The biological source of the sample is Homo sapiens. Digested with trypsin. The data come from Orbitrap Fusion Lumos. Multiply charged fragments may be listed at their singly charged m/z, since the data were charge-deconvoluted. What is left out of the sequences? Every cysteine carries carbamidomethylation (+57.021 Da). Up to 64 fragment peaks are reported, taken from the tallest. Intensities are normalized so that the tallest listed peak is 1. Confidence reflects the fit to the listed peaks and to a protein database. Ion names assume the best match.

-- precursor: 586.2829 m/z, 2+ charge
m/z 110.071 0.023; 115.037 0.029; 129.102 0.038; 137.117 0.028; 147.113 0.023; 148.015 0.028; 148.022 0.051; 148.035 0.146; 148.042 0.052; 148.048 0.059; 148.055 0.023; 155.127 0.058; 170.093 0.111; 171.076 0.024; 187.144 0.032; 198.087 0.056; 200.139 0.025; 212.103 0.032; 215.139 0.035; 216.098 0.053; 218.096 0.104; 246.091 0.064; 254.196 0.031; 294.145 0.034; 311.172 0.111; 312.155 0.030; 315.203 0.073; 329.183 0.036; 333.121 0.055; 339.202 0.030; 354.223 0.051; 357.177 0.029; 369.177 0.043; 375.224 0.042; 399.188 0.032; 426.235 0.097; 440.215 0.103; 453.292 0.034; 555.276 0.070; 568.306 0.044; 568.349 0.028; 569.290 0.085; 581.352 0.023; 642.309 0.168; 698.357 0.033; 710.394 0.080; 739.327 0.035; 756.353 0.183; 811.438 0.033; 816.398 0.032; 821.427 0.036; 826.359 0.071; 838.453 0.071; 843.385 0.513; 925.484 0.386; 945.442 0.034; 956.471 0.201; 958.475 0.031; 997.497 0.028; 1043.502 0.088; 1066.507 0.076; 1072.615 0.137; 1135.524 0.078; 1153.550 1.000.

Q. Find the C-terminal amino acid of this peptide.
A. Arginine, R.

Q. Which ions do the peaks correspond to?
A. y3 +GPR[+10.0083] (339.202); y4 +S (426.235); y5 +E (555.276); y6 +S (642.309); y7 +N (756.353); y8 +S (843.385); y9 +I (956.471); y10 +S (1043.502); b2 +QS (216.098); b3 +I (329.183); y7-NH3 (739.327); y8-NH3 (826.359); b2-H2O (198.087); b3-H2O (311.172); b3-NH3 (312.155); b4-NH3 (399.188)

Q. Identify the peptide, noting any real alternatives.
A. QSISNSESGPR[+10.0083] - 99%